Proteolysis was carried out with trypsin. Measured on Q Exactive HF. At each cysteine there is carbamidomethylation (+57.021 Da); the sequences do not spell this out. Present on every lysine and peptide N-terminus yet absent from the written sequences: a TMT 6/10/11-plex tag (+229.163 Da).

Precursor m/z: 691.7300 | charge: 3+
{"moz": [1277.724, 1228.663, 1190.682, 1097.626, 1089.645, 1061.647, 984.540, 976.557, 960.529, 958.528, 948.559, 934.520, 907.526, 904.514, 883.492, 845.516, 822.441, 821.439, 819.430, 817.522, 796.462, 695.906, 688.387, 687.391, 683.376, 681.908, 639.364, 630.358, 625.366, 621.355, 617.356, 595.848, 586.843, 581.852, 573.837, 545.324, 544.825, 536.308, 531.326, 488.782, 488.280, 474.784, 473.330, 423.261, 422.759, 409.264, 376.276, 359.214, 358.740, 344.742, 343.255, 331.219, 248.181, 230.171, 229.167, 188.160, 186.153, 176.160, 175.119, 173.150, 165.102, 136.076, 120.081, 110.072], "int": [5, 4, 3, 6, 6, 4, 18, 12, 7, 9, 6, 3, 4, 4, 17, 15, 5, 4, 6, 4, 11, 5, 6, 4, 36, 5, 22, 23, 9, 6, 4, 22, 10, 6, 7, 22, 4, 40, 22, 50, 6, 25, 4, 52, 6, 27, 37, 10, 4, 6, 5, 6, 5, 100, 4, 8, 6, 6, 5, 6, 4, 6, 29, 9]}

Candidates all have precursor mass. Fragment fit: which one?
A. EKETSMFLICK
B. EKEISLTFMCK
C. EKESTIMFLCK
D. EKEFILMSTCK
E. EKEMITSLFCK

Answer: E (EKEMITSLFCK).

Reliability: high
Assigned peaks:
376.28 y1+
536.31 y2+
683.38 y3+
796.46 y4+
883.49 y5+
984.54 y6+
1097.63 y7+
1228.66 y8+
359.21 b1+
358.74 b2++
845.52 b3+
423.26 b3++
976.56 b4+
488.78 b4++
1089.65 b5+
545.32 b5++
1190.68 b6+
595.85 b6++
1277.72 b7+
639.36 b7++
695.91 b8++
586.84 b6-H2O++
630.36 b7-H2O++
687.39 b8-NH3++
331.22 a1+
817.52 a3+
948.56 a4+
1061.65 a5+
120.08 imm. F
230.17 whole tag